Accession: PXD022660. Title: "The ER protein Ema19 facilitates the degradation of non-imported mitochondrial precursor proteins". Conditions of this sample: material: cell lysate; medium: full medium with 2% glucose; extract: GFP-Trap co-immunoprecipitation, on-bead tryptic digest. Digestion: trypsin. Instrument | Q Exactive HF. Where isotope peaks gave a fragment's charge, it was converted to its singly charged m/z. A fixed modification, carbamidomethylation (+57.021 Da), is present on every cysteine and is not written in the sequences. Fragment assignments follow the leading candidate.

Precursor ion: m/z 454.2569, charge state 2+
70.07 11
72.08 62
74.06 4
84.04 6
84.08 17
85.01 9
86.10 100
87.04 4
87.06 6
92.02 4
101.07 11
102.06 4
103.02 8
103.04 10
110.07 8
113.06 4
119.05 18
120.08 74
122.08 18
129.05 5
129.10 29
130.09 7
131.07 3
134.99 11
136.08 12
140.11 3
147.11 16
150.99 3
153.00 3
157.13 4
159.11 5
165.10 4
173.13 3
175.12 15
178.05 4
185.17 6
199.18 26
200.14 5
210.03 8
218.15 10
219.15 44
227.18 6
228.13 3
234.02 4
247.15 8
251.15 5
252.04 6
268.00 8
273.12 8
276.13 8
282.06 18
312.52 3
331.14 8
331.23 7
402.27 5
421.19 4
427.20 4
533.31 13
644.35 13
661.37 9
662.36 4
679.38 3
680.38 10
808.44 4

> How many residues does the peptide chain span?
8 residues in total.

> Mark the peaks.
147.11 → y1 +K
218.15 → y2 +A
331.23 → y3 +L
402.27 → y4 +A
533.31 → y5 +M
661.37 → y6 +Q
808.44 → y7 +F
247.15 → b2 +VF
129.10 → y1-H2O
130.09 → y1-NH3
200.14 → y2-H2O
644.35 → y6-NH3
219.15 → a2
276.13 → internal FQ
331.14 → internal QMA
72.08 → V immonium
84.04 → Q-NH3 immonium
84.08 → K-NH3 immonium
86.10 → L/I immonium
101.07 → Q immonium
120.08 → F immonium

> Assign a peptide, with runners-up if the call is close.
VFQMALAK
Posterior probability: 99%

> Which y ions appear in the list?
y1, y2, y3, y4, y5, y6 and y7.

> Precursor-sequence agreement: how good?
theoretical_mz=454.2571; error=-0.5 ppm.

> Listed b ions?
b2.